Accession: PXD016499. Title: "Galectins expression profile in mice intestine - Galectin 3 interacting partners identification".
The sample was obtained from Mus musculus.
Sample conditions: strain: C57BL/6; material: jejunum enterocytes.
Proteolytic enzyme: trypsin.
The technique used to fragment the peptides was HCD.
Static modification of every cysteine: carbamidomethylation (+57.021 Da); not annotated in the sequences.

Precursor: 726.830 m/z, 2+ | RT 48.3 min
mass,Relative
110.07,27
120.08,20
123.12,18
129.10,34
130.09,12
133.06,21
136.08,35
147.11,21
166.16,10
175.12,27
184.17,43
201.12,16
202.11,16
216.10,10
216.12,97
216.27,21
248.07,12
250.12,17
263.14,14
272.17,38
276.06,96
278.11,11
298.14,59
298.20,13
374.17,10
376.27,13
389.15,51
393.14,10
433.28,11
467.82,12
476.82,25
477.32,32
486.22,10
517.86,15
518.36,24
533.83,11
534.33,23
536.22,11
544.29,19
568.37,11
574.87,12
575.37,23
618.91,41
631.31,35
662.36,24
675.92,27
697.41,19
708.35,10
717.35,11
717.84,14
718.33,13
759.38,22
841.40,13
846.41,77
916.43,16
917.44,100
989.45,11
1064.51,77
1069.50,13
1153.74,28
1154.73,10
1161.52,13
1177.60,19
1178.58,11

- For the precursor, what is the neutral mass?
  1451.645 Da, obtained as 2 × (m/z − 1.00728).

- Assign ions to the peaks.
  [(120.08, "F immonium"), (175.12, "y1+"), (248.07, "a2+"), (272.17, "y2+"), (276.06, "b2+"), (389.15, "b3+"), (536.22, "b4+"), (544.29, "y5+"), (631.31, "y6+"), (759.38, "y7+"), (846.41, "y8+"), (917.44, "y9+"), (1064.51, "y10+"), (1177.60, "y11+")]

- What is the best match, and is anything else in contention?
  DCLFASQSGSQPR
Confidence: 99%

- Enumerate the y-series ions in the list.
  y1, y2, y5, y6, y7, y8, y9, y10 and y11.

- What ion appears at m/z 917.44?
  m/z 917.44: y9+, the last 9 residues (ASQSGSQPR), charge 1+.